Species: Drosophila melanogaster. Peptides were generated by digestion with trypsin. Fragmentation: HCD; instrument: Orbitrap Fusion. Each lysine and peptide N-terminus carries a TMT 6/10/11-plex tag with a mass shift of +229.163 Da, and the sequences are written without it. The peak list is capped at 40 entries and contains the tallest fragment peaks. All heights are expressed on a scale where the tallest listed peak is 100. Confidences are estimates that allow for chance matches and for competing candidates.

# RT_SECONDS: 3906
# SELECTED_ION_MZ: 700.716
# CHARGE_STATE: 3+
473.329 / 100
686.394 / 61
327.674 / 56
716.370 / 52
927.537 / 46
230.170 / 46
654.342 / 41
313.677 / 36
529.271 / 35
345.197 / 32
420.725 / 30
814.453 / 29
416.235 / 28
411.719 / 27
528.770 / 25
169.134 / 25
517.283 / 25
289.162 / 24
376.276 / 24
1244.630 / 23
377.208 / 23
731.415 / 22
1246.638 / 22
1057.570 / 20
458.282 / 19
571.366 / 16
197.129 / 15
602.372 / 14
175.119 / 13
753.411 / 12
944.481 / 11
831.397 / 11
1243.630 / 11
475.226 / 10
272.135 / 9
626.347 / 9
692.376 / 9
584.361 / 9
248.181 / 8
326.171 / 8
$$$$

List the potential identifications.
ADTHVSFSVPVEEPK (prob. 0.99)

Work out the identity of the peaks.
169.134 int(VP-CO) | 197.129 int(VP) | 230.170 tag ion | 326.171 int(PVE) | 327.674 b4^2 | 376.276 y1 | 377.208 b5^2 | 411.719 b6-H2O^2 | 416.235 b2 | 420.725 b6^2 | 473.329 y2 | 517.283 b3 | 528.770 b8-H2O^2 | 584.361 y3-H2O | 602.372 y3 | 626.347 a4 | 654.342 b4 | 731.415 y4 | 753.411 b5 | 927.537 y6
Probably co-isolated: DLLDQIGEGGR [z=2] - 175.119 y1 | 289.162 y3 | 458.282 b2 | 475.226 y5 | 571.366 b3 | 686.394 b4 | 716.370 y7 | 814.453 b5 | 831.397 y8 | 944.481 y9 | 1057.570 y10